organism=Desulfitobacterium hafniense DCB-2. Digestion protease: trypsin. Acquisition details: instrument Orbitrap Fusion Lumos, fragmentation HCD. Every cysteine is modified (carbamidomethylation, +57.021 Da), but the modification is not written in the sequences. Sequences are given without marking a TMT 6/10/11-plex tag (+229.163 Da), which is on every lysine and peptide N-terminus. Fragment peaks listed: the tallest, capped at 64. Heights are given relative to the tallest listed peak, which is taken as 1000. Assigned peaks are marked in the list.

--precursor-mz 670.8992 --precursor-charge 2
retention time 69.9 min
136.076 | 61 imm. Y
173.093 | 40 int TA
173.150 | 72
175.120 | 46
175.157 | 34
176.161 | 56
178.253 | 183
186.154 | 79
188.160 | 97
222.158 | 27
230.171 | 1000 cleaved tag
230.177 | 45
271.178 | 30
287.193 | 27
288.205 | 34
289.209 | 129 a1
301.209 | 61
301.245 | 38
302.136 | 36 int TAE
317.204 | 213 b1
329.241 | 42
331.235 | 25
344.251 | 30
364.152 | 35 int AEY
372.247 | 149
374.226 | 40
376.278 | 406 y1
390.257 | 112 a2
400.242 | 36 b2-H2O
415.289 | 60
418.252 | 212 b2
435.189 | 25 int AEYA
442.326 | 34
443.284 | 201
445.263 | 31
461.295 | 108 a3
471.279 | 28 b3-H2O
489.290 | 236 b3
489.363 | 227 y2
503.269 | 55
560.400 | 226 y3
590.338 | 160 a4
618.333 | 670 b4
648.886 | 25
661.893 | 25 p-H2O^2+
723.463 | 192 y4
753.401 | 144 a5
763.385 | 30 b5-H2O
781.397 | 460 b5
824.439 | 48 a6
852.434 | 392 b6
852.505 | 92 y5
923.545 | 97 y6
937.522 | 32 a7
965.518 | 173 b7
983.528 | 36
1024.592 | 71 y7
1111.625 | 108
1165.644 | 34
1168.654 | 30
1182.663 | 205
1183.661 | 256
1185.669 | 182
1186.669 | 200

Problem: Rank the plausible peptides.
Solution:
- STAEYALK - very strong, 99%

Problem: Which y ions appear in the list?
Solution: y1, y2, y3, y4, y5, y6 and y7.

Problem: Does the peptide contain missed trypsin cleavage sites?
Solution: It has none.

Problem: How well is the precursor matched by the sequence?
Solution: The theoretical value, m/z 670.8949, yields a relative error of +6.4 ppm.